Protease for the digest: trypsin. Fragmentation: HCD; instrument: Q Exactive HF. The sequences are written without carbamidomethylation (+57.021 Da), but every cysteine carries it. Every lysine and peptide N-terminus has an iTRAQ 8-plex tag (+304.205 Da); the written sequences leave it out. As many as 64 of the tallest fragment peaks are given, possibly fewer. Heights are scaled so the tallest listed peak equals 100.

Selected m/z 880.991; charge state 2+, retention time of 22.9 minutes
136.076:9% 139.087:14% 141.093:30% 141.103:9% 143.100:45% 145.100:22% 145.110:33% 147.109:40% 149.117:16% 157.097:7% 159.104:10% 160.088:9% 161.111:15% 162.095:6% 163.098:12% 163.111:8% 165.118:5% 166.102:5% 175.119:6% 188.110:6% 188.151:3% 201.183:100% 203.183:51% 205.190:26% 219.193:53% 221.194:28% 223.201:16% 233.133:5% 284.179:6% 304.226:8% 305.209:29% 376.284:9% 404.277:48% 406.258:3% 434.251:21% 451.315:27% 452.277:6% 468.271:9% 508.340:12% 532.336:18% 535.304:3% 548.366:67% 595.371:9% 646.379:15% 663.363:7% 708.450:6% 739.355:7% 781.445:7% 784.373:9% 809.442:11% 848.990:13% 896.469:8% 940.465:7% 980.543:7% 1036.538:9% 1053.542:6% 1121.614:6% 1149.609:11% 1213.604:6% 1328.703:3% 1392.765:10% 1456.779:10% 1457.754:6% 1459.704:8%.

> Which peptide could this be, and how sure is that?
VQNYSM[+15.9949]GLPK
Estimated probability: 99%

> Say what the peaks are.
  451.315 y1
  548.366 y2
  404.277 b1
  532.336 b2
  646.379 b3
  809.442 b4
  896.469 b5
  1213.604 b8
  1149.609 b8-CH4SO
  376.284 a1
  781.445 a4
  848.990 parent-CH4SO²⁺
  136.076 imm. Y
  305.209 intact tag

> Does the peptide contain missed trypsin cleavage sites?
None present.

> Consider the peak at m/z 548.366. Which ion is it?
It is y2 at m/z 548.366: the last 2 residues (PK), charge 1+.

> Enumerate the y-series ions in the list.
y1 and y2.

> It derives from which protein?
NAD(P)H-quinone oxidoreductase subunit M (ndhM, B0JPD8), residues 98 to 107.